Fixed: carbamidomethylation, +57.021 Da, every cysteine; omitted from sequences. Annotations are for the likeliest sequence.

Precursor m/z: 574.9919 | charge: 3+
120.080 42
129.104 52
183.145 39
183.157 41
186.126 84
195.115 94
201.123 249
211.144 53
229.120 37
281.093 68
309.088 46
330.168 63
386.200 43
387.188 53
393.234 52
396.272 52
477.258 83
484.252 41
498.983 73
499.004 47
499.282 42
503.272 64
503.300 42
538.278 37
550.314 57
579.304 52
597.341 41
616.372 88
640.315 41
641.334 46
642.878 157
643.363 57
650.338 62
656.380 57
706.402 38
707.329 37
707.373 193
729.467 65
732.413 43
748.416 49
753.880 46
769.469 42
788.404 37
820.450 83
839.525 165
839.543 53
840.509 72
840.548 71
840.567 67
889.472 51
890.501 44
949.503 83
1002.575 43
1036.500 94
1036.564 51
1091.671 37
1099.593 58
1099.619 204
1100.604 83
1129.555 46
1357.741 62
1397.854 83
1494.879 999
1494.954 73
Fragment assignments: y(13) 1494.879, a(2) 201.123, y(9) 1099.619, y(11)^2 642.878, y(5) 616.372, y(6) 729.467, y(9)^2 550.314, y(3)-17 387.188, y(1)-18 129.104, y(7) 889.472, y(8) 1002.575, y(3)-18 386.200, b(2) 229.120
Possible sequences:
  DIPIGKPLCIIVQEK (strong, 90%)
Chemical formula: C78H135N19O22S | Explained intensity: 40% | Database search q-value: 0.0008 | Protein match: Acetyltransferase component of pyruvate dehydrogenase complex (A0AAF5DG23) | Protein's organism: Strongyloides stercoralis | Order not shown by the fragments: D1-I2, P3-I4, G5-K6, I11-K15

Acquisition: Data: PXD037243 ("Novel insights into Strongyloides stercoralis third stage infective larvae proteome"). This one is from Strongyloides stercoralis. Experimental condition: material: infective third-stage larvae (iL3); time: 3 days agar plate culture; extract: RapiGest SF in TEAB lysate, tryptic digest. Digestion of the proteins employed trypsin. Mass spectrometer: TripleTOF 5600.